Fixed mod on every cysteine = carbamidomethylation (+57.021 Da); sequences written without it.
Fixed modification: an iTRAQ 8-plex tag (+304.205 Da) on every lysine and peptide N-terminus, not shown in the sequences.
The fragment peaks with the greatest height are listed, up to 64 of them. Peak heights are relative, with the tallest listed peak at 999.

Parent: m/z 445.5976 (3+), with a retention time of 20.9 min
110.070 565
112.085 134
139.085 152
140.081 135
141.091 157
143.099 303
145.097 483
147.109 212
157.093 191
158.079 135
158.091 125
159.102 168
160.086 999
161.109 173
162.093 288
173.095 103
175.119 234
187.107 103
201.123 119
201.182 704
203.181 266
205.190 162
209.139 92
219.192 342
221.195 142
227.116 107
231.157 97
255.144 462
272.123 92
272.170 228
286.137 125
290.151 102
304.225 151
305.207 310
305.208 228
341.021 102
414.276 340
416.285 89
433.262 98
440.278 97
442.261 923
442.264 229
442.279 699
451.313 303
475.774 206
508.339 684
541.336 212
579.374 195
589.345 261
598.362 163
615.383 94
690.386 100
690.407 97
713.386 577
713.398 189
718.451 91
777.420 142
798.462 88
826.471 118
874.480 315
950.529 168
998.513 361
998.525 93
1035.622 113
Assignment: RPSTFGIPR (confident, 99%)
Modified residues: only the fixed ones | Formula: C53[13C]7H99N18[15N]O15 | Bond coverage: 8 of 8 | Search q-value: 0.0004 | Taxon: Mus musculus | Observed mass: 1333.771 Da
Peak labels: {"immonium R-NH3": 112.085, "y1-NH3": 158.091, "y1": 175.119, "b1^2+": 231.157, "y2-NH3": 255.144, "y2": 272.170, "int PST": 286.137, "whole tag": 305.208, "y4": 442.279, "b6^2+": 475.774, "b2-NH3": 541.336, "y5": 589.345, "y6": 690.386, "y7": 777.420, "y8": 874.480, "b6": 950.529}

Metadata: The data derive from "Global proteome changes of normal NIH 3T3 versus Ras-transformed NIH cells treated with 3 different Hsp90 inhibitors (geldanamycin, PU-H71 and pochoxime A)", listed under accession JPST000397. This sample is of Mus musculus origin. Recorded for this sample: material: cultured fibroblast cells; time: 24 h treatment; medium: DMEM with 10% fetal bovine serum; mixed in run: normal NIH-3T3 and Ras-transformed NIH-3T3 cells treated with vehicle (DMSO), geldanamycin, PU-H71 or pochoxime A. Enzymatic digestion was performed using trypsin. Which instrument? TripleTOF 5600.